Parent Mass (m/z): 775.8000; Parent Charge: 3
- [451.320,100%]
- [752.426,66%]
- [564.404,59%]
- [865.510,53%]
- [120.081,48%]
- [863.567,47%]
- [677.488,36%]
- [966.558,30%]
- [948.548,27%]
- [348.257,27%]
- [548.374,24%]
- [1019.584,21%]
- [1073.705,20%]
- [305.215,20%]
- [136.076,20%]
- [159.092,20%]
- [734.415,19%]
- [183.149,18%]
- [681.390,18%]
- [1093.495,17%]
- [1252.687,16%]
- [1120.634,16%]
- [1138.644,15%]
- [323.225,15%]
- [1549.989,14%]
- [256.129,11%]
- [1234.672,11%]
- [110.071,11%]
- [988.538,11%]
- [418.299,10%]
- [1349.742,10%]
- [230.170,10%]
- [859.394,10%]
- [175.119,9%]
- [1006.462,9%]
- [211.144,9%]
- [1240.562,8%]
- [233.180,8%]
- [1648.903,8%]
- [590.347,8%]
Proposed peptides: {"[TMTpro]-AGFTAITATNPIWLIK[TMTpro]": "high"}
Modified residues: a TMTpro tag on the N-terminus and a TMTpro tag on K16; Theoretical neutral mass: 2324.3753 Da; Share of listed intensity explained: 79%; Bonds covered: 11 of 15; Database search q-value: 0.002; Specificity: one end was not made by the enzyme; Order not shown by the fragments: A1-T4, A8-T9
Marked peaks: y1 451.320 | b5 752.426 | y2 564.404 | b6 865.510 | imm F 120.081 | y4 863.567 | y3 677.488 | b7 966.558 | b7-H2O 948.548 | a1 348.257 | b8-H2O 1019.584 | y6 1073.705 | tag ion 305.215 | imm W 159.092 | b5-H2O 734.415 | internal-PI-CO 183.149 | b4 681.390 | b10 1252.687 | b9-H2O 1120.634 | b9 1138.644 | b10-H2O 1234.672 | b11 1349.742 | internal-PI 211.144 | b13 1648.903

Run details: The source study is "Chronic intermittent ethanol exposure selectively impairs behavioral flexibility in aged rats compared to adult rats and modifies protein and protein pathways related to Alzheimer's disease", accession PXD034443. Sample species: Rattus norvegicus. The sample: material: hippocampus; time: aged (70 weeks old at start); tmt mix: ethanol gavage and water gavage rats; fraction: 2. Digestion: trypsin. The instrument was Q Exactive HF.